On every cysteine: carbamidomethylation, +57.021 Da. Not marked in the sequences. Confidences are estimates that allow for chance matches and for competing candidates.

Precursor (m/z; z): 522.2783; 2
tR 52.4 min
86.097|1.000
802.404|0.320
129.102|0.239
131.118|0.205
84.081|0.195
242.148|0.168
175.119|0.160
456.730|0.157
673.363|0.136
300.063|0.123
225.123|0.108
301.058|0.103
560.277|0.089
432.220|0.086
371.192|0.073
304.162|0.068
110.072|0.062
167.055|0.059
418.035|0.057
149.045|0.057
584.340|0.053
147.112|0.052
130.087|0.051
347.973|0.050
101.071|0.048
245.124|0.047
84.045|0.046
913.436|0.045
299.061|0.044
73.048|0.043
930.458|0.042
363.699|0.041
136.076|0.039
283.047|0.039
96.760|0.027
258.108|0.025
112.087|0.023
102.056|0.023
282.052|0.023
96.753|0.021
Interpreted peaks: 175.119 y1+ | 304.162 y2+ | 432.220 y3+ | 560.277 y4+ | 673.363 y5+ | 802.404 y6+ | 930.458 y7+ | 242.148 b2+ | 371.192 b3+ | 913.436 y7-NH3+ | 456.730 y7-H2O++ | 225.123 b2-NH3+ | 258.108 QE internal | 84.045 Imm-E-H2O | 86.097 Imm-L/I | 101.071 Imm-Q | 102.056 Imm-E | 112.087 Imm-R-NH3
Interpretation: IQELQQER
Confidence in the match: firm, 99%
Lower-ranked matches: none in contention
Mods: none
Mass error: +1.3 ppm
Neutral mass: 1042.542 Da
Order not shown by the fragments: none

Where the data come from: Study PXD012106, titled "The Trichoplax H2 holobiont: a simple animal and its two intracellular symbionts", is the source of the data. Sample organism: Trichoplax sp. H2. Sample details: material: whole animals. Peptides were generated by digestion with trypsin. Acquired on Q Exactive with HCD.